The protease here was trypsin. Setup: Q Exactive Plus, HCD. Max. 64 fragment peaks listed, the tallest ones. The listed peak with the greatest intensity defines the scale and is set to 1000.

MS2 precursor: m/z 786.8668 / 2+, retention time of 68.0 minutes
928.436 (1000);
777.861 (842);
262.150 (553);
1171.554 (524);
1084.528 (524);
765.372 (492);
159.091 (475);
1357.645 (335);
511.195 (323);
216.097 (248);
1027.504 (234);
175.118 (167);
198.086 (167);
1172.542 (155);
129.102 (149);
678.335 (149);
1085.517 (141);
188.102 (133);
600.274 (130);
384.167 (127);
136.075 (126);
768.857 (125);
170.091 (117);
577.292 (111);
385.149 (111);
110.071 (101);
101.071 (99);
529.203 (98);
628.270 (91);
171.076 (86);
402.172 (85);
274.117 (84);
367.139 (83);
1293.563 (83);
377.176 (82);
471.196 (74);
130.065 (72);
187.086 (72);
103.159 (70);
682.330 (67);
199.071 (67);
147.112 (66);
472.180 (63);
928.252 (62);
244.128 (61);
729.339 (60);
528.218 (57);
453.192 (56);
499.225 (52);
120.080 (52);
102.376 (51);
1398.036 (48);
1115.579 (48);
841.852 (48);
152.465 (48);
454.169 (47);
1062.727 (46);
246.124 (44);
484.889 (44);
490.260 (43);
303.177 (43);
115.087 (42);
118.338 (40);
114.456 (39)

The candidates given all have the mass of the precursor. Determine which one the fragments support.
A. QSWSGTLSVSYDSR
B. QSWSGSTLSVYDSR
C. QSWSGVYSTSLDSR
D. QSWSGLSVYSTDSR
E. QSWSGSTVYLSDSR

C - QSWSGVYSTSLDSR.

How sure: very high
Annotation:
- 175.12: y1
- 262.15: y2
- 377.18: y3
- 490.26: y4
- 577.29: y5
- 678.34: y6
- 765.37: y7
- 928.44: y8
- 1027.50: y9
- 1084.53: y10
- 1171.55: y11
- 1357.65: y12
- 216.10: b2
- 402.17: b3
- 198.09: b2-H2O
- 199.07: b2-NH3
- 384.17: b3-H2O
- 385.15: b3-NH3
- 471.20: b4-H2O
- 472.18: b4-NH3
- 528.22: b5-H2O
- 529.20: b5-NH3
- 628.27: b6-NH3
- 1293.56: b12-H2O
- 101.07: a1
- 188.10: a2
- 777.86: parent-H2O++
- 244.13: int SGV
- 246.12: int SW-CO
- 274.12: int SW
- 136.08: Y immonium
- 159.09: W immonium